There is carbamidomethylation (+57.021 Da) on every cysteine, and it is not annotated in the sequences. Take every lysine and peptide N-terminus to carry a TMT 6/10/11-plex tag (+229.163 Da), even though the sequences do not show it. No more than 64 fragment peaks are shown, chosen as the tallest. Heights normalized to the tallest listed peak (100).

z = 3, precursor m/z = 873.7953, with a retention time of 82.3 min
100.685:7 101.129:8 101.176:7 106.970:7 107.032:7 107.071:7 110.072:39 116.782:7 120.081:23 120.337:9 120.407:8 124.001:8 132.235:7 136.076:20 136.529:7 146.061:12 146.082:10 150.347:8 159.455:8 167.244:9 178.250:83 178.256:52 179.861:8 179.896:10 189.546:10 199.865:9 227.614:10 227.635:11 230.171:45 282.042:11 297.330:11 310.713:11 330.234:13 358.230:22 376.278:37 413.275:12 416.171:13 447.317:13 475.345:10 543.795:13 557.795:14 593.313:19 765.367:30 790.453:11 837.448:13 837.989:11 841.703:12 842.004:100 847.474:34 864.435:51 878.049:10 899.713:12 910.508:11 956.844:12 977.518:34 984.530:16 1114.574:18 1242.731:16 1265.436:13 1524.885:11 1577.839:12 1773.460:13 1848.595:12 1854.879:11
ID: ESW[+3.9949]EVIHAIEAHHGDVEAK, probability 85%
Mods: oxidation to kynurenine on W3
Theoretical neutral mass: 2618.3495 Da
Precursor error: +5.6 ppm
Explained intensity: 32%
Cleavages seen: 10 of 18
Protein match: Ribonuclease Y (rny, Q24W62)
Position in protein: 399-417
Measured neutral mass: 2618.364 Da
Residues the ladder does not order: E1-E4, I9-H12, D15-E17
Fragment matches:
100.685 7 unassigned
101.129 8 unassigned
101.176 7 unassigned
106.970 7 unassigned
107.032 7 unassigned
107.071 7 unassigned
110.072 39 imm(H)
116.782 7 unassigned
120.081 23 unassigned
120.337 9 unassigned
120.407 8 unassigned
124.001 8 unassigned
132.235 7 unassigned
136.076 20 unassigned
136.529 7 unassigned
146.061 12 unassigned
146.082 10 unassigned
150.347 8 unassigned
159.455 8 unassigned
167.244 9 unassigned
178.250 83 unassigned
178.256 52 unassigned
179.861 8 unassigned
179.896 10 unassigned
189.546 10 unassigned
199.865 9 unassigned
227.614 10 unassigned
227.635 11 unassigned
230.171 45 intact tag
282.042 11 unassigned
297.330 11 unassigned
310.713 11 unassigned
330.234 13 unassigned
358.230 22 unassigned
376.278 37 y(1)
413.275 12 unassigned
416.171 13 unassigned
447.317 13 y(2)
475.345 10 unassigned
543.795 13 unassigned
557.795 14 b(7)(2+)
593.313 19 b(8)(2+)
765.367 30 b(4)
790.453 11 y(5)
837.448 13 unassigned
837.989 11 unassigned
841.703 12 unassigned
842.004 100 unassigned
847.474 34 y(6)
864.435 51 b(5)
878.049 10 unassigned
899.713 12 unassigned
910.508 11 unassigned
956.844 12 unassigned
977.518 34 b(6)
984.530 16 y(7)
1114.574 18 b(7)
1242.731 16 unassigned
1265.436 13 unassigned
1524.885 11 unassigned
1577.839 12 unassigned
1773.460 13 unassigned
1848.595 12 unassigned
1854.879 11 unassigned

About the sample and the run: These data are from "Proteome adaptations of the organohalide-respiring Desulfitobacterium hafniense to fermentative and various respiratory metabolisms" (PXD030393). The sample derives from Desulfitobacterium hafniense DCB-2. The sample: strain: DCB-2; material: cells; extract: OFF-Gel peptide fraction; fraction: 03. Proteins were cut into peptides with trypsin. Precursors were fragmented using HCD; instrument: Orbitrap Fusion Lumos.